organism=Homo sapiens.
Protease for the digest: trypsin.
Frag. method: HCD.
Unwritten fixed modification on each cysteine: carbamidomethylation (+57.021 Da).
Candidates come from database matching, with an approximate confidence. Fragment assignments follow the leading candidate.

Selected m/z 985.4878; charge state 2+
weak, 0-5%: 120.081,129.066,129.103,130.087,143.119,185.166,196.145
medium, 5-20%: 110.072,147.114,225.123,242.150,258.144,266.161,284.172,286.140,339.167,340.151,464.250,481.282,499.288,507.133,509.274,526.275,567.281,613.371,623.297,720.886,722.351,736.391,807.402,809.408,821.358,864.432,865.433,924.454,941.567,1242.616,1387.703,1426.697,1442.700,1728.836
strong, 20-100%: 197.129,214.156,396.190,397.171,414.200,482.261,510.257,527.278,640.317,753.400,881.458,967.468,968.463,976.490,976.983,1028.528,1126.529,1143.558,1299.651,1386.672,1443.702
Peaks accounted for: imm(H) = 110.072, imm(F) = 120.081, y1-H2O = 129.103, y1-NH3 = 130.087, y1 = 147.114, a2 = 214.156, b2-NH3 = 225.123, b2 = 242.150, internal-IGS = 258.144, y2-H2O = 266.161, y2 = 284.172, internal-IDG = 286.140, b3-H2O = 339.167, b3-NH3 = 340.151, b4-H2O = 396.190, b4-NH3 = 397.171, b4 = 414.200, a5 = 499.288, b5-H2O = 509.274, b5-NH3 = 510.257, y4 = 526.275, b5 = 527.278, b6-NH3 = 567.281, y5-NH3 = 623.297, y5 = 640.317, y13++ = 722.351, y6 = 753.400, y15++ = 807.402, b9-H2O = 809.408, y7-NH3 = 864.432, y7-NH3 M+1 = 865.433, y7 = 881.458, b10-H2O = 924.454, precursor-H2O++ = 976.490, precursor-NH3++ = 976.983, y8 = 1028.528, y9-NH3 = 1126.529, y9 = 1143.558, y10 = 1242.616, y11 = 1299.651, y12 = 1386.672, b14-H2O = 1426.697, y13 = 1443.702, y16 = 1728.836
What it could be:
#1 QIDGIGSGVN(deam)FQLNNQHK [99%]
PTMs: deamidation on N10
Formula: C84H132N26O29
Intensity explained: 79%
Bond coverage: 15 of 17
Neutral mass: 1968.961 Da
Order not shown by the fragments: Q1-I2, N15-Q16